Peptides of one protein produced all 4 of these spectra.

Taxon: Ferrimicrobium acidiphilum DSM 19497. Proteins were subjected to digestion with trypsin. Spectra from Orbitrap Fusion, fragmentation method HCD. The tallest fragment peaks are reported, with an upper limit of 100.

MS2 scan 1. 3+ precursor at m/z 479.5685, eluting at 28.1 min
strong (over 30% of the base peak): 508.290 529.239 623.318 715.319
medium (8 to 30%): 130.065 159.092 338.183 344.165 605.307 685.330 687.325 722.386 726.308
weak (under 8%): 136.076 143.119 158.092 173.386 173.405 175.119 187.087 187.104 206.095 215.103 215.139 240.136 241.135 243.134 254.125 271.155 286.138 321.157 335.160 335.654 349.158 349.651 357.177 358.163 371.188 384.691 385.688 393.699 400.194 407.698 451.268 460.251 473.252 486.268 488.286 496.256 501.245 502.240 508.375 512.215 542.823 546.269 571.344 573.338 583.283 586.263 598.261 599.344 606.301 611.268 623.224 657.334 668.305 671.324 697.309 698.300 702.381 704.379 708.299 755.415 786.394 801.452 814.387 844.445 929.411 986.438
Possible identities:
1. NREEWVDGIYR (near certain)
Peak labels: 136.076 immonium Y, 158.092 y1-NH3, 159.092 immonium W, 175.119 y1, 215.103 int. VD, 254.125 b2-NH3, 271.155 b2, 321.157 y2-NH3, 338.183 y2, 349.158 b5-H2O^2, 349.651 b5-NH3^2, 358.163 b5^2, 400.194 b3, 407.698 b6^2, 451.268 y3, 501.245 a4, 508.290 y4, 512.215 b4-NH3, 529.239 b4, 605.307 y5-H2O, 623.318 y5, 687.325 a5, 697.309 b5-H2O, 704.379 y6-H2O, 715.319 b5, 722.386 y6, 786.394 a6, 814.387 b6, 929.411 b7, 986.438 b8
Probably co-isolated: ASVELDLGR (2+, m/z 480.26): 460.251 y4, 573.338 y5, 702.381 y6, 801.452 y7

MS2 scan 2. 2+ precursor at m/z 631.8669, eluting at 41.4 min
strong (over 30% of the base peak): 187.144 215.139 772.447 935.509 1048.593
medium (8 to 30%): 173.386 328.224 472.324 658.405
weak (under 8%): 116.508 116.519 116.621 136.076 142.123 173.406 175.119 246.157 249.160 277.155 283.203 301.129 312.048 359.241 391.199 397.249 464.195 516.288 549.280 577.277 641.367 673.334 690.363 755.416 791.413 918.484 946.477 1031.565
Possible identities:
1. TILYNWLIAR (near certain)
Peak labels: 136.076 immonium Y, 175.119 y1, 187.144 a2, 215.139 b2, 246.157 y2, 249.160 int. LY-CO, 277.155 int. LY, 301.129 int. NW, 328.224 b3, 359.241 y3, 391.199 int. LYN, 464.195 int. YNW, 472.324 y4, 516.288 y8-NH3^2, 577.277 int. LYNW, 658.405 y5, 755.416 y6-NH3, 772.447 y6, 791.413 b6, 918.484 y7-NH3, 935.509 y7, 1031.565 y8-NH3, 1048.593 y8

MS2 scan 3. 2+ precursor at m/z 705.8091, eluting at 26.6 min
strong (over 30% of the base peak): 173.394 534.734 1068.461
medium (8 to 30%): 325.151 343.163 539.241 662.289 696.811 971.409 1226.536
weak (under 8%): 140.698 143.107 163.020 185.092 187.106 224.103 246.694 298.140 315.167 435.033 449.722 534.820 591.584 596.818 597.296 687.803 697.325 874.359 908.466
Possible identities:
1. SPGTPPGYDGFC(cam)R (near certain)
Peak labels: 185.092 b2, 224.103 b3-H2O, 315.167 a4, 325.151 b4-H2O, 343.163 b4, 534.734 y9^2, 539.241 y4, 662.289 y12^2, 696.811 prec-H2O^2, 874.359 y7, 971.409 y8, 1068.461 y9, 1226.536 y11

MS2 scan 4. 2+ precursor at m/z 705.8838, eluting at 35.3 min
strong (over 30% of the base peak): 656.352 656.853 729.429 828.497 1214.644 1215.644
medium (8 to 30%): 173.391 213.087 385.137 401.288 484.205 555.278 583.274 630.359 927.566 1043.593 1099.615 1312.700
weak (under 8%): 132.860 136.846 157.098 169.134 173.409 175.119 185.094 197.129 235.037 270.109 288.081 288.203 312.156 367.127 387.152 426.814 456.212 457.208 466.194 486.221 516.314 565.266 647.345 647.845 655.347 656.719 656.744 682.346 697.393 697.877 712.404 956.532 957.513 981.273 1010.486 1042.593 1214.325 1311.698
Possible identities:
1. VPDGDVVVNDLIR (near certain)
Peak labels: 169.134 a2, 175.119 y1, 185.094 int. PD-CO, 197.129 b2, 213.087 int. PD, 270.109 int. PDG, 288.203 y2, 312.156 b3, 385.137 int. PDGD, 387.152 int. DGDV, 401.288 y3, 456.212 a5, 466.194 b5-H2O, 484.205 b5, 516.314 y4, 555.278 a6, 565.266 b6-H2O, 583.274 b6, 630.359 y5, 647.345 y12-H2O^2, 647.845 y12-NH3^2, 656.352 y12^2, 682.346 b7, 712.404 y6-NH3, 729.429 y6, 828.497 y7, 927.566 y8, 1010.486 b10, 1042.593 y9, 1043.593 y9 M+1, 1099.615 y10, 1214.644 y11, 1215.644 y11 M+1, 1311.698 y12, 1312.700 y12 M+1

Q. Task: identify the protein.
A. Glutamate--tRNA ligase (gltX, A0A0D8FW12).

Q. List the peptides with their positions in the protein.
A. TILYNWLIAR (26-35), NREEWVDGIYR (53-63), SPGTPPGYDGFCR (114-126), VPDGDVVVNDLIR (142-154).

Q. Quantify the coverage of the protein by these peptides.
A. The coverage comes to 47 of 468 residues, or 10%.